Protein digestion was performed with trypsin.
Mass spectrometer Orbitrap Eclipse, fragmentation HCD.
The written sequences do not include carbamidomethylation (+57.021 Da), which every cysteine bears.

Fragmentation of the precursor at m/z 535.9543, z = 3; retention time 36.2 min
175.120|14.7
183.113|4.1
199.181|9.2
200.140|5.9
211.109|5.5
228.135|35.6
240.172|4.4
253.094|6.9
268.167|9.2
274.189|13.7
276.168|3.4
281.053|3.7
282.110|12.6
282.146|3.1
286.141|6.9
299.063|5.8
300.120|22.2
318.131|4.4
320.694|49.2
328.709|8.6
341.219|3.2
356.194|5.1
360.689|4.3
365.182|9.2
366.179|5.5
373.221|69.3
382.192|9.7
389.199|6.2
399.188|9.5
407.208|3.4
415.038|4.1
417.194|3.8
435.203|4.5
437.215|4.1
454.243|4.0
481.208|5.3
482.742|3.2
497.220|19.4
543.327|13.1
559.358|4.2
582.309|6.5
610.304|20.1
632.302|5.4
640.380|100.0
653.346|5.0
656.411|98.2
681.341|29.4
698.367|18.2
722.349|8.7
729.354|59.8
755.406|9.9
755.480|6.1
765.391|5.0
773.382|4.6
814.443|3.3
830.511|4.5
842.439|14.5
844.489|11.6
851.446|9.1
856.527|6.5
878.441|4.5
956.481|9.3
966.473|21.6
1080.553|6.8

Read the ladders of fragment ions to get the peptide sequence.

The precursor appears at m/z 535.9543 with charge 3+; its neutral mass is 1604.841 Da.

Series: y; read from: C-terminus; start: water plus a proton (19.018):
y1 175.120: +156.102 = R
y2 276.168: +101.048 = T
y3 373.221: +97.053 = P
y 543.327: +170.106 = tentatively A + V, or G + L/I, order unknown
y 640.380: +97.053 = P
y 755.406: +115.026 = D
What is left from the last y ion to MH+: 850.44 = an open gap

The b series goes from the N-terminus, and its starting value is a proton (1.007):
b 382.192: +381.185 = an open gap
b 497.220: +115.028 = D
b 610.304: +113.084 = L/I
b 681.341: +71.037 = A
b 851.446: +170.105 = tentatively A + V, or G + L/I, order unknown
b 966.473: +115.027 = D

Reading, N- to C-terminus: [381.185 Da]DLA[170.105 Da]DP[170.106 Da]PTR (unresolved stretches are given as masses). Any L could be I.

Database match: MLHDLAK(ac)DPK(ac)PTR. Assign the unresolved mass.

381.185 Da is MLH, whose residues add up to 381.183.
170.105 Da is K(ac), whose residues add up to 170.106.
170.106 Da is K(ac), whose residues add up to 170.106.
Calculated mass 1604.834 Da; observed 1604.841 Da.

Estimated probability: 0.90
Ions assigned: 175.120 [y1]; 276.168 [y2]; 373.221 [y3]; 543.327 [y4]; 640.380 [y5]; 320.694 [y5^2]; 755.406 [y6]; 382.192 [b3]; 497.220 [b4]; 610.304 [b5]; 681.341 [b6]; 851.446 [b7]; 966.473 [b8]; 356.194 [y3-NH3]; 582.309 [a5]; 653.346 [a6]; 240.172 [internal PK(ac)-CO]; 253.094 [internal HD]; 268.167 [internal PK(ac)]; 286.141 [internal K(ac)D]; 366.179 [internal LHD]; 437.215 [internal HDLA]